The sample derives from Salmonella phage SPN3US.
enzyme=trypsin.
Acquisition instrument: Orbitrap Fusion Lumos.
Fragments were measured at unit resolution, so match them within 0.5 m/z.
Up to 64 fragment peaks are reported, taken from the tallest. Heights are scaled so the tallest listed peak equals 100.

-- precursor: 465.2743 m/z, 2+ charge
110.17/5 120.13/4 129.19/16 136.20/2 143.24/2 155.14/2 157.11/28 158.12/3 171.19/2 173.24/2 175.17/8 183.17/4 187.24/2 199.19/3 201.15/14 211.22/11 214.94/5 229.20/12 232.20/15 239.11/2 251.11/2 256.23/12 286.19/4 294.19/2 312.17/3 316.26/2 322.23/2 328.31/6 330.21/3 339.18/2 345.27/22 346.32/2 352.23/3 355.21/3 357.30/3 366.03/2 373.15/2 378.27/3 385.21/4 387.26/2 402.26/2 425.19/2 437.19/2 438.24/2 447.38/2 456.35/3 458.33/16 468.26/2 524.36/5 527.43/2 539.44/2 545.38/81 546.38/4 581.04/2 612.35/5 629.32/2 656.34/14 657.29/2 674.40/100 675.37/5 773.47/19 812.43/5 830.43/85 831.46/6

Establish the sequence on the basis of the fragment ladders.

The uncharged mass of the precursor at m/z 465.2743 (2+) is 928.534 Da.

y ions, from the C-terminus, starting at water plus a proton (19.018):
y1 175.17: +156.15 = R
y2 232.20: +57.03 = G
y3 345.27: +113.07 = L/I
y4 458.33: +113.06 = L/I
y5 545.38: +87.05 = S
y6 674.40: +129.02 = E
y7 773.47: +99.07 = V
y8 830.43: +56.96 = G
Delta mass, final y ion to intact peptide (MH+): 99.11 = V

b ions read from the N-terminal end; the starting point is a proton (1.007):
b? 157.11: +156.10 = a mass that would fit R, or G + V
b? 256.23: +99.12 = V
b? 385.21: +128.98 = E

The peptide comes out as VGVESILGR, calculated mass 928.534 Da. The steps do not tell L from I, so the letters chosen there are not shown by the ladders.

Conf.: very strong, 99%
Ion assignments:
m/z 175.17: y1
m/z 232.20: y2
m/z 345.27: y3
m/z 458.33: y4
m/z 545.38: y5
m/z 674.40: y6
m/z 773.47: y7
m/z 830.43: y8
m/z 157.11: b2
m/z 256.23: b3
m/z 385.21: b4
m/z 328.31: y3-NH3
m/z 527.43: y5-H2O
m/z 656.34: y6-H2O
m/z 812.43: y8-H2O
m/z 129.19: a2
m/z 357.30: a4
m/z 456.35: parent-H2O++
m/z 546.38: y5 iso1
m/z 657.29: y6-H2O iso1
m/z 675.37: y6 iso1
m/z 831.46: y8 iso1